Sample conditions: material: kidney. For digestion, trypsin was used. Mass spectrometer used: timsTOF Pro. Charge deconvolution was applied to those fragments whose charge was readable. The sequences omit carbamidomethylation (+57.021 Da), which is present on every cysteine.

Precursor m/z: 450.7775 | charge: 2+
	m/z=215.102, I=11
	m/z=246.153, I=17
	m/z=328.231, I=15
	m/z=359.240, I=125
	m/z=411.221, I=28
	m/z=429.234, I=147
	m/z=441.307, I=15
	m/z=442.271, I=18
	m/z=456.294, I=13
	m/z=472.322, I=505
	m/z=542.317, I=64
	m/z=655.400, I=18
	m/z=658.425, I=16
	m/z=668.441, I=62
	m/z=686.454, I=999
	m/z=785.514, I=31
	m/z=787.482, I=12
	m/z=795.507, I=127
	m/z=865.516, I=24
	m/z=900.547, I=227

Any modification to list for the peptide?
No reportable modification.

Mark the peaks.
246.15 = y(2) +AR, 359.24 = y(3) +L, 472.32 = y(4) +L, 429.23 = b(4), 542.32 = b(5) +L, 655.40 = b(6) +L, 411.22 = b(4)-H2O, 900.55 = precursor

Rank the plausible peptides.
IISDLLAR (confidence 0.95)

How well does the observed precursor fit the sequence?
By calculation the m/z is 450.7793, which means an error of -4.0 ppm.